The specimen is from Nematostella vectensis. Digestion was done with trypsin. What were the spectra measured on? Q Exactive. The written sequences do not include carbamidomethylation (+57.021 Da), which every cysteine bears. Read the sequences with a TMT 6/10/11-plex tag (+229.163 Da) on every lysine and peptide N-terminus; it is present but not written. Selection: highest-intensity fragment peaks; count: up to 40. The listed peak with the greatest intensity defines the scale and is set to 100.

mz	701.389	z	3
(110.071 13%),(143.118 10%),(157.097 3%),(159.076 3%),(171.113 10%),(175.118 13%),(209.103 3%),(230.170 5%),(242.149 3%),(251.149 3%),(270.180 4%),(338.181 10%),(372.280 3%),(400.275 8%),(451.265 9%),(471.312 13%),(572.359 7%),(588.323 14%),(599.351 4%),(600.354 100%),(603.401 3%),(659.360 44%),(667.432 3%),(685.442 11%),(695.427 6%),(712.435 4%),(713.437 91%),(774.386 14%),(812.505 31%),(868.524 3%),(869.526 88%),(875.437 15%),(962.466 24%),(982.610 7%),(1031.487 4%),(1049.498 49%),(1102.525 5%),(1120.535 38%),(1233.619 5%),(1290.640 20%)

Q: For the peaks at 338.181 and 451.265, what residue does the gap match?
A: Subtraction gives 113.084, which matches the residue mass of leucine or isoleucine (L/I) (113.084).

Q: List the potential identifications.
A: GIAEIVGLASSTDAHLYR [0.99]

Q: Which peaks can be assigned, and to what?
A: 600.354 [b4], 713.437 [b5], 869.526 [b7], 1049.498 [y9], 659.360 [y5], 1120.535 [y10], 812.505 [b6], 962.466 [y8], 1290.640 [y12], 875.437 [y7], 774.386 [y6], 588.323 [y4], 175.118 [y1], 110.071 [H immonium], 471.312 [b3], 685.442 [a5], 171.113 [internal GL], 338.181 [y2], 143.118 [internal GL-CO], 451.265 [y3], 400.275 [b2], 982.610 [b8], 572.359 [a4], 695.427 [b5-H2O], 1102.525 [y10-H2O], 230.170 [whole tag], 1233.619 [y11], 1031.487 [y9-H2O], 270.180 [internal IVG], 157.097 [internal VG], 251.149 [internal HL], 242.149 [internal GLA], 159.076 [internal AS], 209.103 [internal AH], 372.280 [a2]

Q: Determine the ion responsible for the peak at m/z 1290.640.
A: Identity of m/z 1290.640: y12 - the last 12 residues (GLASSTDAHLYR), charge 1+.

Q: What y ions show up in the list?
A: y1, y2, y3, y4, y5, y6, y7, y8, y9, y10, y11 and y12.

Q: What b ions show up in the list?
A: b2, b3, b4, b5, b6, b7 and b8.